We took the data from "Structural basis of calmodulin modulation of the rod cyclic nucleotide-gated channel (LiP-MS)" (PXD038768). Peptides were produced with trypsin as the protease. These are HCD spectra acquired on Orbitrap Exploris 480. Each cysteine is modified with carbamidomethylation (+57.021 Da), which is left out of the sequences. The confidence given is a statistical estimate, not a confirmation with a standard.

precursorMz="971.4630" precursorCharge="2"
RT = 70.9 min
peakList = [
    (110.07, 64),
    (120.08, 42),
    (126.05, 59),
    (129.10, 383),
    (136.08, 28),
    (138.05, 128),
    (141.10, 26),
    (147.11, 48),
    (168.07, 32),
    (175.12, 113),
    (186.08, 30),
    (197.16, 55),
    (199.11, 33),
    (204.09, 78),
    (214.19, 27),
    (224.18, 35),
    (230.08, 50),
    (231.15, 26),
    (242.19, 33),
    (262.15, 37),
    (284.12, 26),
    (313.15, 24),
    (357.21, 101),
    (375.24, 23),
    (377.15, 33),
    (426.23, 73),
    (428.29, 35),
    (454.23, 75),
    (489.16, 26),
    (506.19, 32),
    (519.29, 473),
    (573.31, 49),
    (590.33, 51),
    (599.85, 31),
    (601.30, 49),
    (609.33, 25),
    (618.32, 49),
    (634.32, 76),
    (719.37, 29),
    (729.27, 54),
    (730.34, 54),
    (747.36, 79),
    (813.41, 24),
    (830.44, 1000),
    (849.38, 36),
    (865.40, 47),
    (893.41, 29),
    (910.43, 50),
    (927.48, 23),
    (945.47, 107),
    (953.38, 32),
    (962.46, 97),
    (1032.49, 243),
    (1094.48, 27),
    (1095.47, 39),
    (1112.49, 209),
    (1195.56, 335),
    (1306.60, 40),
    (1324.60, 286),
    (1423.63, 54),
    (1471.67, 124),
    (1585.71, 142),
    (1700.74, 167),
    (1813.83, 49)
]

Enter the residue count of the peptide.
The peptide has 17 residues.

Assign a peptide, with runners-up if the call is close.
KIDNFEYSDPVDGSISR 99%

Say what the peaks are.
imm. F: 120.08
imm. Y: 136.08
y1: 175.12
a2: 214.19
b2-H2O: 224.18
int(DN): 230.08
b2: 242.19
y2: 262.15
b3: 357.21
y3: 375.24
int(DNF): 377.15
b4-NH3: 454.23
int(DNFE): 506.19
y5: 519.29
a5: 590.33
b5-NH3: 601.30
b5: 618.32
y6: 634.32
a6: 719.37
b6-NH3: 730.34
b6: 747.36
y8-NH3: 813.41
y8: 830.44
b7-NH3: 893.41
b7: 910.43
y9: 945.47
precursor-H2O^2+: 962.46
y10: 1032.49
b9-H2O: 1094.48
b9: 1112.49
y11: 1195.56
y12-H2O: 1306.60
y12: 1324.60
b12: 1423.63
y13: 1471.67
y14: 1585.71
y15: 1700.74
y16: 1813.83

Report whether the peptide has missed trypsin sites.
Total missed: 1 (after K1).

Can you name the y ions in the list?
y1, y2, y3, y5, y6, y8, y9, y10, y11, y12, y13, y14, y15 and y16.